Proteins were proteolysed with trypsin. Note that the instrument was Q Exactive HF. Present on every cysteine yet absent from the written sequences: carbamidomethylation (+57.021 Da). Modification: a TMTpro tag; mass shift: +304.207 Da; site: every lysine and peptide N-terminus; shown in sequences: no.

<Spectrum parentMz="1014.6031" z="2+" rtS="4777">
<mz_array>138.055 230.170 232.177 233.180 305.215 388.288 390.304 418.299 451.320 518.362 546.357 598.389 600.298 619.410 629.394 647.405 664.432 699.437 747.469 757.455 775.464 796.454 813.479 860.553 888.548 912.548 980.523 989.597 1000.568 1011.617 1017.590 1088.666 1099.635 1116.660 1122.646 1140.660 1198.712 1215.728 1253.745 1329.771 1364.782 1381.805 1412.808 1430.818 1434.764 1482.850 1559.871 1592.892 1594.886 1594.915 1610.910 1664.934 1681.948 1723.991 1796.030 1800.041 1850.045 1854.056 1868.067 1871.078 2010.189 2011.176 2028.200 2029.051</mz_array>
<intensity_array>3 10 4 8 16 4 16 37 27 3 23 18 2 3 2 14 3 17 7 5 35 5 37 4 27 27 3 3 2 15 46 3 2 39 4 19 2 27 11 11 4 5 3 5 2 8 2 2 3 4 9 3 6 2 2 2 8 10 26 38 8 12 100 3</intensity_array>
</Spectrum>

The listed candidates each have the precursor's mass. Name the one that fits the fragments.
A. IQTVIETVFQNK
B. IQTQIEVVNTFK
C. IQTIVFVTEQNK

Answer B: IQTQIEVVNTFK.

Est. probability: 99%
Identified fragments: 2028.200 is precursor+; 1017.590 is b6+; 1116.660 is b7+; 418.299 is b1+; 813.479 is y4+; 775.464 is b4+; 1215.728 is b8+; 888.548 is b5+; 451.320 is y1+; 912.548 is y5+; 546.357 is b2+; 1140.660 is y7+; 598.389 is y2+; 699.437 is y3+; 305.215 is cleaved tag; 390.304 is a1+; 1011.617 is y6+; 647.405 is b3+; 1253.745 is y8+; 1329.771 is b9+; 1610.910 is y11+; 1482.850 is y10+; 747.469 is a4+; 1381.805 is y9+; 1430.818 is b10+; 757.455 is b4-H2O+; 796.454 is y4-NH3+; 860.553 is a5+; 1364.782 is y9-NH3+; 1122.646 is y7-H2O+; 989.597 is a6+; 1088.666 is a7+; 619.410 is a3+; 518.362 is a2+; 1412.808 is b10-H2O+; 1559.871 is b11-H2O+; 1592.892 is y11-H2O+; 1198.712 is b8-NH3+; 1099.635 is b7-NH3+; 1000.568 is b6-NH3+; 629.394 is b3-H2O+